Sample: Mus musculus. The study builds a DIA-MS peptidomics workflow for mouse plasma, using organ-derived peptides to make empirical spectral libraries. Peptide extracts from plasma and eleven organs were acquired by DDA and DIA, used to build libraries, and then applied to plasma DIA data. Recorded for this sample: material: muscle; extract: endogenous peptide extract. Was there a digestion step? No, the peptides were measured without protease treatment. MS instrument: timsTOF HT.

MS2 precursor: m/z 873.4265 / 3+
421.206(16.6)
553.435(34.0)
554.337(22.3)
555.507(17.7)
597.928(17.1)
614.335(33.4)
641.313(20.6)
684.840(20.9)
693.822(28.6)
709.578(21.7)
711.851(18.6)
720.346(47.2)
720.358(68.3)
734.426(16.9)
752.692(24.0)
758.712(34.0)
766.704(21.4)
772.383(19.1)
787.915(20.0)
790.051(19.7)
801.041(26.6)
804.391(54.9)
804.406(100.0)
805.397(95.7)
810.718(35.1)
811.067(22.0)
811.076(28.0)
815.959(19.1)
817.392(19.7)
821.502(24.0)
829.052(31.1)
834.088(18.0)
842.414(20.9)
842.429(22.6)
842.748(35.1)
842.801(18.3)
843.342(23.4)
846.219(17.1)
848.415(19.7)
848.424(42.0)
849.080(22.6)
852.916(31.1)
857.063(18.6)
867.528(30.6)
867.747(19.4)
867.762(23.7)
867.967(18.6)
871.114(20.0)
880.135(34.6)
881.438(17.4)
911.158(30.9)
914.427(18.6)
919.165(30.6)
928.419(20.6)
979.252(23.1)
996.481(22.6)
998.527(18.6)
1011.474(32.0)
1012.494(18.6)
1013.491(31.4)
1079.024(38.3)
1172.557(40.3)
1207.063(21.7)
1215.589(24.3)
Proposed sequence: PEPTKKEENEVSAPAPPPEEWSLG [very likely]
Modified residues: none; Theoretical neutral mass: 2617.2548 Da; Mass error: +1.1 ppm; Bond coverage: 7 of 23; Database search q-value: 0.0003; From protein: Myosin-binding protein C, slow-type (Mybpc1, A0A571BEN1); Residues: 2-25; Organism: Mus musculus; Precursor neutral mass: 2617.258 Da; Order taken from the database: P1-V11, P14-A15, P17-E20, W21-S22, L23-G24
Assigned peaks: y8 at 914.427 | y9 +P at 1011.474 | b11++ at 641.313 | b12++ +S at 684.840 | b13++ +A at 720.358 | b15++ +PA at 804.406 | b16++ +P at 852.916 | b20++ at 1079.024 | b22++ +WS at 1215.589 | b13-NH3++ at 711.851 | b22-NH3++ at 1207.063 | precursor-NH3+++ at 867.747 | internal PPPE at 421.206